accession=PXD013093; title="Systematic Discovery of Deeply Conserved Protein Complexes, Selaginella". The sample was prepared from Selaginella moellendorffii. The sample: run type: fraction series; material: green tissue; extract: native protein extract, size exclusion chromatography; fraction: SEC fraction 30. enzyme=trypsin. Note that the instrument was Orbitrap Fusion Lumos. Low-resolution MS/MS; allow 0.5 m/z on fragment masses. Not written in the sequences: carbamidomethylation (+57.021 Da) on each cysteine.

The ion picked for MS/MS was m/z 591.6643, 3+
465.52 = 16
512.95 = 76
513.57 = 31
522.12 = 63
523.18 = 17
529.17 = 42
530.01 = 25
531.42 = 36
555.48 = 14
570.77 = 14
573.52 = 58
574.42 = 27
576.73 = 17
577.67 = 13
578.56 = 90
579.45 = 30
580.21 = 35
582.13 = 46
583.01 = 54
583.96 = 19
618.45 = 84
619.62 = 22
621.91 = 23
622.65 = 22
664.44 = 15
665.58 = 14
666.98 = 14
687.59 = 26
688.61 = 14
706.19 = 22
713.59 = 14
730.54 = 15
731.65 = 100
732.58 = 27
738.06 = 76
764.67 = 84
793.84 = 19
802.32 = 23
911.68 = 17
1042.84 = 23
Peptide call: LGPVQVAYTLLSPASEK [90%]
PTMs: none; Monoisotopic mass: 1771.9720 Da; Precursor mass error: -0.5 ppm; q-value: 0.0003; Protein: Lipoxygenase (SELMODRAFT_446634, D8ST60); Residues: 813-829; Measured neutral mass: 1771.971 Da; Order not fixed by the main ion series: L1-G2, P3-T9, P13-A14, S15-K17
Fragment matches:
m/z 465.52: b9(2+)
m/z 512.95: b10-H2O(2+)
m/z 522.12: b10(2+)
m/z 531.42: y5
m/z 578.56: b11(2+)
m/z 618.45: y6
m/z 619.62: y6 isotope
m/z 621.91: b12(2+)
m/z 706.19: b14(2+)
m/z 713.59: y7-H2O
m/z 731.65: y7
m/z 732.58: y7 isotope
m/z 802.32: y15(2+)
m/z 911.68: b9-H2O
m/z 1042.84: b10